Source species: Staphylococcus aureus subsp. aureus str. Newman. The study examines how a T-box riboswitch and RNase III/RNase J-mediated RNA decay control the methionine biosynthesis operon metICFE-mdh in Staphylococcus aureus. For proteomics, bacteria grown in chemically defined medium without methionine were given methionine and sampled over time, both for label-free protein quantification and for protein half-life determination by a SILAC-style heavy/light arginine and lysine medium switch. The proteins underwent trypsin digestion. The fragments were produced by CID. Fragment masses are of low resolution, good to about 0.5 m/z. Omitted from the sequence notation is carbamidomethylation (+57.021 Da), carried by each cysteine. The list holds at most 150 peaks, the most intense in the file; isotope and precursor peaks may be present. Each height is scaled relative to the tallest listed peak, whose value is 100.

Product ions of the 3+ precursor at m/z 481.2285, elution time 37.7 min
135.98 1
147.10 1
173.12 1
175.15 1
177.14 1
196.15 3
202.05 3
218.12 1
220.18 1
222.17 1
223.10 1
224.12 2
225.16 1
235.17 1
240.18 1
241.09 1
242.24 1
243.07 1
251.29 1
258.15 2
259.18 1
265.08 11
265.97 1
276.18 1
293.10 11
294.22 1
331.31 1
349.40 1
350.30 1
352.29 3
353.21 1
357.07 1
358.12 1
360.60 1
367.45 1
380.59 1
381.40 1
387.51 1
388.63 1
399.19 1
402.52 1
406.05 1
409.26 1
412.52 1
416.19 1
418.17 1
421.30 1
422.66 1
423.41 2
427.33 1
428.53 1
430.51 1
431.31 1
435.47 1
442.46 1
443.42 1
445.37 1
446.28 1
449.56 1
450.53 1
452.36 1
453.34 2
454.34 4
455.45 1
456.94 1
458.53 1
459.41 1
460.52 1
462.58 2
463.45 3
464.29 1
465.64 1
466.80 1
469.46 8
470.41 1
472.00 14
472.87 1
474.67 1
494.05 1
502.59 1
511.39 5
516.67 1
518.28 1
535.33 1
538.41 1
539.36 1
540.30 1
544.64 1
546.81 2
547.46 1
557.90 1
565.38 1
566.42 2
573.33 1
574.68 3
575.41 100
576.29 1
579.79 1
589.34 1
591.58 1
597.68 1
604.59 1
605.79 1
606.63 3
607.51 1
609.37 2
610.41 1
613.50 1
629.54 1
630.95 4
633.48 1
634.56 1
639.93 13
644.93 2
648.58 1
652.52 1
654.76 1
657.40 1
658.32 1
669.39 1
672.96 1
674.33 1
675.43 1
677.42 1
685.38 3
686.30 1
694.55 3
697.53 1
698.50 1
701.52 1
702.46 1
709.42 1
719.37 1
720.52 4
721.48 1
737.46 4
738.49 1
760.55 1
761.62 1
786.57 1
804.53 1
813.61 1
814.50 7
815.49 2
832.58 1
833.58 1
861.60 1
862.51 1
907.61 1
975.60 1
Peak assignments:
265.08,a2+
293.10,b2+
454.34,y8++
511.39,y9++
566.42,y11-H2O++
575.41,y11++
630.95,y12-H2O++
639.93,y12++
Candidate sequences:
- YEGANPTGSFKDR: very strong
Elemental formula: C62H92N18O22; Calculated mass: 1440.6634 Da; Error: +0.2 ppm; Explained intensity: 50%; Bonds covered: 4 of 12; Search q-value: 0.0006; Source protein: Threonine synthase (thrC, A0A0H3KG89); Location: 51-63; Measured neutral mass: 1440.664 Da